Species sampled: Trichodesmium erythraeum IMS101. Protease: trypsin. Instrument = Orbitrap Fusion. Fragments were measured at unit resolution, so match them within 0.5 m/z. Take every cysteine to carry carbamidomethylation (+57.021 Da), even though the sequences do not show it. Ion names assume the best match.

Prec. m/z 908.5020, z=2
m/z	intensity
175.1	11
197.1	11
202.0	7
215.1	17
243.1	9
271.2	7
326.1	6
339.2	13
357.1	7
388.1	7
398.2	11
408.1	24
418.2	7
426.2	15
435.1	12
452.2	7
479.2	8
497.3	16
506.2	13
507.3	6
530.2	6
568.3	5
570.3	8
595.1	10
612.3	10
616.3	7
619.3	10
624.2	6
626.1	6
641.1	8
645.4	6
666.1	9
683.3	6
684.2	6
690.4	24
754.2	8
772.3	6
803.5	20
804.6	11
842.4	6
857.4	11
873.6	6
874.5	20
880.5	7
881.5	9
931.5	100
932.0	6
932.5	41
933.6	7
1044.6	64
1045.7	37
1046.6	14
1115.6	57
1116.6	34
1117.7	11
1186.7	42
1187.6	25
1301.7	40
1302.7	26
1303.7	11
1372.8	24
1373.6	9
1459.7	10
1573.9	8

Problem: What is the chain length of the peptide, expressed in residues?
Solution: 18 residues long.

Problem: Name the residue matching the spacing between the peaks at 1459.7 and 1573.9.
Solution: gap=114.2; residue=asparagine (N); residue mass=114.0

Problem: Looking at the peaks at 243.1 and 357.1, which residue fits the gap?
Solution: Gap 114.0: asparagine (N), residue mass 114.0.

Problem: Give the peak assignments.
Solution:
- 175.1: y1+
- 435.1: y3+
- 506.2: y4+
- 619.3: y5+
- 690.4: y6+
- 803.5: y7+
- 874.5: y8+
- 931.5: y9+
- 1044.6: y10+
- 1115.6: y11+
- 1186.7: y12+
- 1301.7: y13+
- 1372.8: y14+
- 1459.7: y15+
- 1573.9: y16+
- 243.1: b2+
- 357.1: b3+
- 772.3: b8+
- 271.2: y2-NH3+
- 418.2: y3-NH3+
- 857.4: y8-NH3+
- 339.2: b3-H2O+
- 426.2: b4-H2O+
- 497.3: b5-H2O+
- 612.3: b6-H2O+
- 683.3: b7-H2O+
- 684.2: b7-NH3+
- 754.2: b8-H2O+
- 215.1: a2+
- 507.3: y4+ M+1
- 804.6: y7+ M+1
- 1045.7: y10+ M+1
- 1116.6: y11+ M+1
- 1187.6: y12+ M+1
- 1302.7: y13+ M+1
- 1373.6: y14+ M+1

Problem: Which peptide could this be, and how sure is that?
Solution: EINSADAALGAIALAFLR 99%

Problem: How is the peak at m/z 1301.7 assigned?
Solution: You are looking at y13+ at m/z 1301.7, which corresponds to the last 13 residues (DAALGAIALAFLR), charge 1+.

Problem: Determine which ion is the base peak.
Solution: m/z 931.5: y9+, the last 9 residues (GAIALAFLR), charge 1+.

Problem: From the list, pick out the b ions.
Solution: b2, b3 and b8.